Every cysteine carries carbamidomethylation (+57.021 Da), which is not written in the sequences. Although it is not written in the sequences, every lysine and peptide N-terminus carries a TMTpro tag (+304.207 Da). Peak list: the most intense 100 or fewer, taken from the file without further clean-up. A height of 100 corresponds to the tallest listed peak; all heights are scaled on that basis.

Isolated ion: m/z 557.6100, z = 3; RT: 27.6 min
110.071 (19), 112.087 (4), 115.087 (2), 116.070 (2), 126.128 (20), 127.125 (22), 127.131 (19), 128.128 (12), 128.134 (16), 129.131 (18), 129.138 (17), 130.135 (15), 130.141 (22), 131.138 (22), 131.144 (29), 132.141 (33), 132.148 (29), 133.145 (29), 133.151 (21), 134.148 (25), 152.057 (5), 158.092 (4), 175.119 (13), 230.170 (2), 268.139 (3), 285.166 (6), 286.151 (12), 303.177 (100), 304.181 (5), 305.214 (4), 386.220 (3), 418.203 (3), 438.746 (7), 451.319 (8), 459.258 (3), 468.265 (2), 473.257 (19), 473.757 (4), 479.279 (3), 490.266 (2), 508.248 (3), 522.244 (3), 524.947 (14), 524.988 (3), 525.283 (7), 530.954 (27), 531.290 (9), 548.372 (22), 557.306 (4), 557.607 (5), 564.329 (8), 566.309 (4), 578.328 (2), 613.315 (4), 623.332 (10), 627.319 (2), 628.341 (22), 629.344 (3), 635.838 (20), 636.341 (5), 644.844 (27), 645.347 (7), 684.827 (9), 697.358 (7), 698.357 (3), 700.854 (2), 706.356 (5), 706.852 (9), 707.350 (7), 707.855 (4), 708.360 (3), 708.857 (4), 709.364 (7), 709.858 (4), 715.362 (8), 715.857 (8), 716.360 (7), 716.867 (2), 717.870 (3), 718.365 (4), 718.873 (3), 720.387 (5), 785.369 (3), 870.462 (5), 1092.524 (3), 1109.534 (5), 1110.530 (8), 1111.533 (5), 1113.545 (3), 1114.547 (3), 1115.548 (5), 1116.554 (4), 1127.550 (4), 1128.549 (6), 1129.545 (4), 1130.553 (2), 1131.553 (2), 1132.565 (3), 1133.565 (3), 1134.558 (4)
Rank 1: SSSGPRS[Phospho]PLDQR
Certainty: near certain
PTMs: phosphorylation on S7 | Chemical formula: C59[13C]7H113N20[15N]2O26P | Theoretical neutral mass: 1669.8110 Da | Mass error: -1.7 ppm | Matched intensity: 67% | Bonds covered: 9 of 11 | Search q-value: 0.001 | Protein: Chromodomain-helicase-DNA-binding protein 1 (CHD1, O14646) | Protein positions: 1671-1682
Assignments: y2 = 303.177, reporter = 132.141, reporter = 132.148, reporter = 131.144, reporter = 133.145, reporter = 134.148, reporter = 131.138, reporter = 127.125, y5 = 628.341, reporter = 130.141, reporter = 133.151, reporter = 126.128, b10-98(2+) = 635.838, b7-98(2+) = 473.257, reporter = 127.131, reporter = 129.131, reporter = 129.138, reporter = 128.134, reporter = 130.135, p-98(3+) = 524.947, y1 = 175.119, y2-17 = 286.151, reporter = 128.128, b4 = 623.332, b10(2+) = 684.827, b6(2+) = 438.746, p-98(3+) 13C = 525.283, y6-98 = 697.358, y2-18 = 285.166, b5 = 720.387, p(3+) = 557.607, b10-98(2+) 13C = 636.341, y2 13C = 304.181, b3 = 566.309, immonium R-17 = 112.087, y1-17 = 158.092, intact tag = 305.214, b7-98(2+) 13C = 473.757, b7(2+) = 522.244, y6-98 13C = 698.357, y3 = 418.203, b2 = 479.279, y5 13C = 629.344, b9(2+) = 627.319, b9-98(2+) = 578.328

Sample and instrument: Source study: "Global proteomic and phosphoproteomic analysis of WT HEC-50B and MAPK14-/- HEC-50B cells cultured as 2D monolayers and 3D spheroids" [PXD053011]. The material is from Homo sapiens. Experimental condition: strain: HEC-50B; material: cells; time: 12 days culture; extract: phosphopeptides (Fe-NTA enrichment); mixed conditions: wild type and MAPK14 knockout, 2D monolayer and 3D spheroid; fraction: 1. Proteolysis: trypsin. Peptides were fragmented with HCD and the spectra were recorded on Orbitrap Exploris 480.